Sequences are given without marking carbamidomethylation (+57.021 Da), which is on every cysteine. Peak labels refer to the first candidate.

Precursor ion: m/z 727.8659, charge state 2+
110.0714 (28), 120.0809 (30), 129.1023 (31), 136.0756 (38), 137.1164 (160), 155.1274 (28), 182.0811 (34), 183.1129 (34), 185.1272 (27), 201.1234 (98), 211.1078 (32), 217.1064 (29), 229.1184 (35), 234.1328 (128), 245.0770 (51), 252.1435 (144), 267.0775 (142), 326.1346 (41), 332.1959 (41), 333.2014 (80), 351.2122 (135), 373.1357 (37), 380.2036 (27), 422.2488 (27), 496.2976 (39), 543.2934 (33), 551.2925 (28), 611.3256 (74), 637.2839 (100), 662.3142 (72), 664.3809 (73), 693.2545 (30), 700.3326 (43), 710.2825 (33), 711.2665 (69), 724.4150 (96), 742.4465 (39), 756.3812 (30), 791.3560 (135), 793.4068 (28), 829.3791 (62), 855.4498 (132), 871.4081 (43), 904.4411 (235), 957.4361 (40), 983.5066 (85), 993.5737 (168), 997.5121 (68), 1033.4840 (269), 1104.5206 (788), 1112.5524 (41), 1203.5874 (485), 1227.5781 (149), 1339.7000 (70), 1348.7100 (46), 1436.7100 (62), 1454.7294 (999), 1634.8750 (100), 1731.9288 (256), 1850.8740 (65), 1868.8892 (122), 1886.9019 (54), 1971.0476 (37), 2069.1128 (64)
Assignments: 185.1272: y1 +R(+10.01); 332.1959: y2 +F; 662.3142: y5 +NSE; 791.3560: y6 +E; 904.4411: y7 +L; 1033.4840: y8 +E; 1104.5206: y9 +A; 1203.5874: y10 +V; 1339.7000: y11 +K(+8.01); 252.1435: b2 +DK(+8.01); 351.2122: b3 +V; 422.2488: b4 +A; 551.2925: b5 +E; 664.3809: b6 +L; 234.1328: b2-H2O; 333.2014: b3-H2O; 1454.7294: precursor; 120.0809: imm(F)
Match: DK(+8.01)VAELENSEFR(+10.01)
Confidence in the match: near certain, 99%
Formula: C49[13C]12H97N11[15N]6O23
Calculated mass: 1453.7168 Da
Precursor error: +0.3 ppm
Share of listed intensity explained: 55%
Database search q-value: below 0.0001
From protein: Lymphocyte function-associated antigen 3 (CD58, P19256)
Species: Homo sapiens
Precursor neutral mass: 1453.717 Da
Residues whose order the peaks leave open: N8-E10

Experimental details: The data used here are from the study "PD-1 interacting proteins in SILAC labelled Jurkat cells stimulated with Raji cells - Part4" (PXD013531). Biological source: Homo sapiens. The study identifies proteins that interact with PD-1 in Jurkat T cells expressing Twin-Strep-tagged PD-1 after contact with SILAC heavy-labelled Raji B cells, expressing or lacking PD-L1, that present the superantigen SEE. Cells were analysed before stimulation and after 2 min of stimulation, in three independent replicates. Sample details: strain: Jurkat T cells with heavy-labelled Raji B cells; material: PD-1-OST affinity-purified complexes from cell lysate; extract: Strep-Tactin affinity purification. Enzyme: trypsin. Note that the instrument was Orbitrap Fusion Lumos. Fragment peaks have been charge-reduced to 1+ wherever their charge could be determined.